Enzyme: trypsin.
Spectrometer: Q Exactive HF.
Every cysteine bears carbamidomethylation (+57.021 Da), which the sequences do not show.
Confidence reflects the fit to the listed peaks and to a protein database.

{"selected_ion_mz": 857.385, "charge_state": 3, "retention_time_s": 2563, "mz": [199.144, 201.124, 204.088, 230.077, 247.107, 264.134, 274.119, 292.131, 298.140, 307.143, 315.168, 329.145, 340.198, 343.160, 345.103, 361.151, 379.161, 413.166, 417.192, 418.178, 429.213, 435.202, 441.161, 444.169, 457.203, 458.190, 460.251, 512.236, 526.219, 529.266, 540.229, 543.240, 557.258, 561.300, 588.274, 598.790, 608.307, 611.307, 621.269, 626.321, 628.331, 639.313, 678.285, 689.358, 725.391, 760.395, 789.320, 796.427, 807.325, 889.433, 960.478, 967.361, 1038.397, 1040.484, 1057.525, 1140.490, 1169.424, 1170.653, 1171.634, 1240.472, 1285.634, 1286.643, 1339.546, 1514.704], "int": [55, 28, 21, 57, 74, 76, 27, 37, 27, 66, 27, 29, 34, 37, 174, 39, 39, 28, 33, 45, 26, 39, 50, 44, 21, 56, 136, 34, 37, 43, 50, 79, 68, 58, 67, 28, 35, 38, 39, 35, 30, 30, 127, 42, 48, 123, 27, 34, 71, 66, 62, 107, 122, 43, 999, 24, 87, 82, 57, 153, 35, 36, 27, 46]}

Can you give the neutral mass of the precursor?
Neutral mass = 3 × (m/z − 1.00728) = 2569.133 Da.

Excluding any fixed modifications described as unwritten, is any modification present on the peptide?
No, none to report.

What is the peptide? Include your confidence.
QYSINPNKANTVAMACEGGEQCK
Reliability: 99%

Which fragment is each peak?
307.143 [y2] | 435.202 [y3] | 621.269 [y5] | 678.285 [y6] | 807.325 [y7] | 967.361 [y8] | 1038.397 [y9] | 1169.424 [y10] | 1240.472 [y11] | 1339.546 [y12] | 292.131 [b2] | 379.161 [b3] | 417.192 [y3-H2O] | 418.178 [y3-NH3] | 789.320 [y7-H2O] | 274.119 [b2-H2O] | 361.151 [b3-H2O] | 588.274 [b5-H2O] | 264.134 [a2] | 315.168 [internal SIN] | 340.198 [internal PNK] | 626.321 [internal PNKANT]

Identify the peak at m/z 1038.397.
m/z 1038.397, ion y9, the last 9 residues (ACEGGEQCK), charge 1+.

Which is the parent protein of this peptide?
NTR domain-containing protein (DPMN_186243, A0A9D4I807), residues 91 to 113.

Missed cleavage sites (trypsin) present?
n = 1; after K8.

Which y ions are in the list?
y2, y3, y5, y6, y7, y8, y9, y10, y11 and y12.